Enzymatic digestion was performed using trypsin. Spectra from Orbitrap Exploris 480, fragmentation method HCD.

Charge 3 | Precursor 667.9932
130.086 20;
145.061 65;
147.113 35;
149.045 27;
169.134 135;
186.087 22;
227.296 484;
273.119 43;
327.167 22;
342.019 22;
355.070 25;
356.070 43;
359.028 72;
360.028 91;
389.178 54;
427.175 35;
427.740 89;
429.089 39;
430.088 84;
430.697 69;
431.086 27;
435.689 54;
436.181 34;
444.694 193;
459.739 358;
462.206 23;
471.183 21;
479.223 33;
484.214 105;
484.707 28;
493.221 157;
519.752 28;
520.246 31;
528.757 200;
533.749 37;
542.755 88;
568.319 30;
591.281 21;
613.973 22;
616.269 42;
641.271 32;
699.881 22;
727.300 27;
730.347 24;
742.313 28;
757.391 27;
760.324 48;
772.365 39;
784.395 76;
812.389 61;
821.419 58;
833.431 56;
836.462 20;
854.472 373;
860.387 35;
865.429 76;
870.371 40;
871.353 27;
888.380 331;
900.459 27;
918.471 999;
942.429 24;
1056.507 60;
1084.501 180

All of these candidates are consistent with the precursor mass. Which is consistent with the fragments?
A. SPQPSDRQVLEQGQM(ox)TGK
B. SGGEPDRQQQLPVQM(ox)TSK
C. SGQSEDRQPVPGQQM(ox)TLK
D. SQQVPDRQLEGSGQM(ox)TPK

C

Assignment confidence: 0.99
Peak identities:
m/z 918.471: y8
m/z 854.472: y8-CH4SO
m/z 459.739: y8 2+
m/z 888.380: b8
m/z 444.694: b8 2+
m/z 1084.501: b10
m/z 493.221: b9 2+
m/z 484.214: b9-H2O 2+
m/z 427.740: y8-CH4SO 2+
m/z 542.755: b10 2+
m/z 865.429: y15 2+
m/z 145.061: b2
m/z 1056.507: a10
m/z 821.419: y7
m/z 833.431: y15-CH4SO 2+
m/z 435.689: b8-H2O 2+
m/z 760.324: b7
m/z 273.119: b3
m/z 870.371: b8-H2O
m/z 533.749: b10-H2O 2+
m/z 147.113: y1
m/z 860.387: a8
m/z 436.181: b8-NH3 2+
m/z 484.707: b9-NH3 2+
m/z 742.313: b7-H2O
m/z 757.391: y13 2+
m/z 900.459: y8-H2O
m/z 871.353: b8-NH3
m/z 699.881: y12 2+
m/z 186.087: GQ internal
m/z 591.281: b11 2+
m/z 471.183: b5-H2O
m/z 130.086: y1-NH3